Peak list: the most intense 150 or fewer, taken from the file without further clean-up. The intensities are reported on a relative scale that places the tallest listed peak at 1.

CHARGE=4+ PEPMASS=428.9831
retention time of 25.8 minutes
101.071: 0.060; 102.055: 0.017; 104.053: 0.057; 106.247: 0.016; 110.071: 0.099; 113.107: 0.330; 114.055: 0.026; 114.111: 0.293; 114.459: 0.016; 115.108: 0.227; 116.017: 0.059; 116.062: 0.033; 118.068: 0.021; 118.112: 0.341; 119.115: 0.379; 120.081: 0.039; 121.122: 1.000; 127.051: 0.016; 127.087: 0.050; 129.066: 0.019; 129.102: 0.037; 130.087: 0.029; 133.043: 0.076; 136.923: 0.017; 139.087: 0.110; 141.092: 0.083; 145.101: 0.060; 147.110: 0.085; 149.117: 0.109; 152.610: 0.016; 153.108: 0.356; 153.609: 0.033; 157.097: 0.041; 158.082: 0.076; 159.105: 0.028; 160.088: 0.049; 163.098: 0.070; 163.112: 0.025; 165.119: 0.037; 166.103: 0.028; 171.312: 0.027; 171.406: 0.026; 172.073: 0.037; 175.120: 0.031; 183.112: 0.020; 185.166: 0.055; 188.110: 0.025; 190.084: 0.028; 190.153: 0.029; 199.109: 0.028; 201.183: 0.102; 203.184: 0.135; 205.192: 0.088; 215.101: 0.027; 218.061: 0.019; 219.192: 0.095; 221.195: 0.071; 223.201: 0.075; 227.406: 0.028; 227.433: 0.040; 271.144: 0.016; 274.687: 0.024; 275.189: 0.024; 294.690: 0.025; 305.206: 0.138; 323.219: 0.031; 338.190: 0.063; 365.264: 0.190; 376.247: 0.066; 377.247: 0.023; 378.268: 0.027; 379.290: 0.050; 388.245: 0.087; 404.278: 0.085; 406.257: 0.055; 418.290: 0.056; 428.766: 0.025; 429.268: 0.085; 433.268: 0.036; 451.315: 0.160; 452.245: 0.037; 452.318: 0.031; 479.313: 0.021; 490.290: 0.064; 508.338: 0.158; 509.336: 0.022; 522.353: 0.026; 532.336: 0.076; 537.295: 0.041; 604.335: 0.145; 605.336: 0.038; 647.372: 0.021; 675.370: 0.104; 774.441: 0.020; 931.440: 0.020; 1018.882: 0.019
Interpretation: [iTRAQ8plex]-AGGNAVVDGC[Carbamidomethyl]GK[iTRAQ8plex]
Est. probability: 0.99
Modifications: an iTRAQ 8-plex tag on the N-terminus, carbamidomethylation on C10 and an iTRAQ 8-plex tag on K12
Elemental formula: C57[13C]14H121N21[15N]2O23S
Theoretical neutral mass: 1711.9137 Da
Precursor mass error: -6.1 ppm
Source protein: Glutamate--cysteine ligase (A0A8C2SFE3)
Location: 401-412
Protein's organism: Capra hircus
Fragment annotation: 451.315 y_1 | 508.338 y_2 | 376.247 b_1 | 433.268 b_2 | 490.290 b_3 | 604.335 b_4 | 675.370 b_5 | 774.441 b_6 | 647.372 a_5 | 133.043 immonium C(cam) | 113.107 reporter | 114.111 reporter | 115.108 reporter | 118.112 reporter | 119.115 reporter | 121.122 reporter | 377.247 b_1 M+1 | 452.318 y_1 M+1 | 605.336 b_4 M+1

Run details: The sample was sourced from Capra hircus. Recorded for this sample: strain: Anhui white goat; material: ovary; itraq mix: prepubertal and pubertal ovaries. Digest: trypsin. The instrument in this experiment was Q Exactive HF.